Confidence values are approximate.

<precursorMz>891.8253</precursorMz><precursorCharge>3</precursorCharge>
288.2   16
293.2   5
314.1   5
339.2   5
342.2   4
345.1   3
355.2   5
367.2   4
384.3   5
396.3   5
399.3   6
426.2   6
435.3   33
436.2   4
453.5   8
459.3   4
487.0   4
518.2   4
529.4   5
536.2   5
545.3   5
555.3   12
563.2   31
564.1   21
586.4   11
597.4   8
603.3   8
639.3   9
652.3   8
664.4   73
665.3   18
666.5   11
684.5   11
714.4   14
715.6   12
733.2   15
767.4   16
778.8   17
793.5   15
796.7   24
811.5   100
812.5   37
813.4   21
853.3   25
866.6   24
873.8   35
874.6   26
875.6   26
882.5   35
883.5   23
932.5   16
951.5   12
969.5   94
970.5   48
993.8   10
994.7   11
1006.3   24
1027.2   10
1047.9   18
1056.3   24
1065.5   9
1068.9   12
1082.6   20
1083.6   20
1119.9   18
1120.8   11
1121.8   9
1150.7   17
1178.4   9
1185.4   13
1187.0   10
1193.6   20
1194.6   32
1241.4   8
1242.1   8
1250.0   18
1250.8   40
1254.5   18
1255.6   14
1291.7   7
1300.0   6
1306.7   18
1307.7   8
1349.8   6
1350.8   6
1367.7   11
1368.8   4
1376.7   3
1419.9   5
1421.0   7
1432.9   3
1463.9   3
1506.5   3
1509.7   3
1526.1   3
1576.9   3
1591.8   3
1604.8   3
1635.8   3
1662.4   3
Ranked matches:
* AELIKPIQNGEIID[Carbamidomethyl]ISAFTQFLR (90%)
Formula: C122H197N31O36
Precursor mass error: +0.1 ppm
Matched intensity: 54%
Source protein: Actin-like protein ARP9 (ARP9, Q05123)
Annotation: 288.2 (y2 +LR), 435.3 (y3 +F), 563.2 (y4 +Q), 664.4 (y5 +T), 811.5 (y6 +F), 882.5 (y7 +A), 969.5 (y8 +S), 1082.6 (y9 +I), 1254.5 (y10 +D[Carbamidomethyl]), 1367.7 (y11 +I), 684.5 (y11^2), 314.1 (b3 +AEL), 555.3 (b5 +IK), 652.3 (b6 +P), 597.4 (b11^2), 1306.7 (b12 +I), 1419.9 (b13 +I), 853.3 (b15^2 +D[Carbamidomethyl]I), 932.5 (b17^2 +SA), 1056.3 (b19^2 +FT), 545.3 (y4-H2O), 793.5 (y6-H2O), 951.5 (y8-H2O), 1349.8 (y11-H2O), 1350.8 (y11-NH3), 1241.4 (b22-H2O^2), 399.3 (a4), 796.7 (b14^2 or y13-H2O^2), 1193.6 (b11 or b21^2), 436.2 (y3 M+1), 665.3 (y5 M+1), 812.5 (y6 M+1), 883.5 (y7 M+1), 970.5 (y8 M+1), 1255.6 (y10 M+1), 1307.7 (b12 M+1), 1368.8 (y11 M+1)

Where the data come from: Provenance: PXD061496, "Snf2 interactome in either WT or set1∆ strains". Organism of origin: Saccharomyces cerevisiae. The study asks whether the histone H3K4 methyltransferase complex SET1C/COMPASS interacts with and methylates the SWI/SNF remodeler subunit Snf2 in vivo. GFP-tagged Snf2 was affinity-purified with GFP nanobodies from wild-type and set1 deletion yeast strains (three biological replicates each, plus untagged controls), and co-purifying proteins and modifications were identified by LC-MS/MS. The peptides come from proteins digested with trypsin. The mass spectrometer was Orbitrap Fusion. Fragment tolerance: 0.5 m/z.